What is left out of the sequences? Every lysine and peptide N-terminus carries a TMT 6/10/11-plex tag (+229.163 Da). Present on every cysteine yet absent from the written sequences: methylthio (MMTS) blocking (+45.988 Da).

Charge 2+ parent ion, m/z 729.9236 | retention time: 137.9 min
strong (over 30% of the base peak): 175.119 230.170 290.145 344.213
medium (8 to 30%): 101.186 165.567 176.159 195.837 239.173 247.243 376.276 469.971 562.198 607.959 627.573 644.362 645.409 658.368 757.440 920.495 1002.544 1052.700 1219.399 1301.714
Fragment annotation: 376.28 is y1, 1002.54 is y6, 344.21 is b1, 658.37 is b4, 757.44 is b5, 920.50 is b6, 230.17 is tag ion
Putative peptide: NISNVYYK [99%]
Modifications: only the fixed ones
Calculated monoisotopic mass: 1457.8284 Da
Error: +2.9 ppm
Backbone bonds with an ion: 6 of 7
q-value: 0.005
Protein match: Nebulette (NEBL, A0A5F9D632)
Position in protein: 714-721
Precursor neutral mass: 1457.833 Da
Stretches of unproven order: S3-N4

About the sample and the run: Taxonomy: Oryctolagus cuniculus. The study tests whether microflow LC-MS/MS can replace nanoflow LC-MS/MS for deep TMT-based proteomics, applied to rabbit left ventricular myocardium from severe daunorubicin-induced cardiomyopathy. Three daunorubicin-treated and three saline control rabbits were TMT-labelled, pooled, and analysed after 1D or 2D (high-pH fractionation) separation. Sample details: strain: New Zealand White; material: left ventricular myocardium; tmt channels: daunorubicin-treated and saline control, 3 animals each. The digesting enzyme was trypsin. Fragment spectra were generated by HCD and measured on Q Exactive.